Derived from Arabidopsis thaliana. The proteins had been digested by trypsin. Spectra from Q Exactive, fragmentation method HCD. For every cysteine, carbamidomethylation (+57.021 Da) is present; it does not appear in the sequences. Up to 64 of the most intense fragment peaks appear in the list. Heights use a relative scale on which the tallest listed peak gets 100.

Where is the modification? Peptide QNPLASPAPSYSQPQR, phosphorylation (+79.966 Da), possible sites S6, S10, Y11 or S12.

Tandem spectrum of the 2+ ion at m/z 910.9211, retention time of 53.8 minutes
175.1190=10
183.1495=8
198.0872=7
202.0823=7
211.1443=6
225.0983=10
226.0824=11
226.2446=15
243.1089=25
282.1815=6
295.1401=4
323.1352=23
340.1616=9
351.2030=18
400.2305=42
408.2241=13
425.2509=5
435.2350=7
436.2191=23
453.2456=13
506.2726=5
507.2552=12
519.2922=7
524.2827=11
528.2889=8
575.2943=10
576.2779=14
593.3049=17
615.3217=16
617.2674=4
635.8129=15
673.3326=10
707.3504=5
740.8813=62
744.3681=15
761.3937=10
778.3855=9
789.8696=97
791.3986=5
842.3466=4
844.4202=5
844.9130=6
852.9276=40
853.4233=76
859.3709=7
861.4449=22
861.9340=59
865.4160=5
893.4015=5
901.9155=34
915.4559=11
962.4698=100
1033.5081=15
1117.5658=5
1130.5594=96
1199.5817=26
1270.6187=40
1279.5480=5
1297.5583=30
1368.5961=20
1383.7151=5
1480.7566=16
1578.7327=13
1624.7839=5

Judged by y8 at 962.4698, y9 at 1033.5081 and y10 at 1130.5594, the fit is to S6 and not to S10. The ion evidence from y8 at 962.4698, y9 at 1033.5081 and y10 at 1130.5594 matches a modified S6 and not a modification on Y11. Fits S6, not S12: y5 at 615.3217, y8 at 962.4698 and y10 at 1130.5594. QNPLAS[Phospho]PAPSYSQPQR, modified at S6.

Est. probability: 99%
Labelled peaks: 175.1190 [y1], 183.1495 [PL-CO internal], 211.1443 [PL internal], 225.0983 [b2-H2O], 226.0824 [b2-NH3], 243.1089 [b2], 282.1815 [PLA internal], 323.1352 [b3-NH3], 340.1616 [b3], 400.2305 [y3], 425.2509 [a4], 435.2350 [b4-H2O], 436.2191 [b4-NH3], 453.2456 [b4], 506.2726 [b5-H2O], 507.2552 [b5-NH3], 524.2827 [b5], 528.2889 [y4], 593.3049 [b6-H3PO4], 615.3217 [y5], 617.2674 [PLAS[Phospho]PA internal], 635.8129 [y12-H3PO4 2+], 740.8813 [y14-H3PO4 2+], 761.3937 [b8-H3PO4], 778.3855 [y6], 789.8696 [y14 2+], 842.3466 [b8-NH3], 859.3709 [b8], 861.9340 [precursor-H3PO4 2+], 865.4160 [y7], 901.9155 [precursor-H2O 2+], 962.4698 [y8], 1033.5081 [y9], 1130.5594 [y10], 1199.5817 [y11-H3PO4], 1270.6187 [y12-H3PO4], 1279.5480 [y11-H2O], 1297.5583 [y11], 1368.5961 [y12], 1480.7566 [y14-H3PO4], 1578.7327 [y14]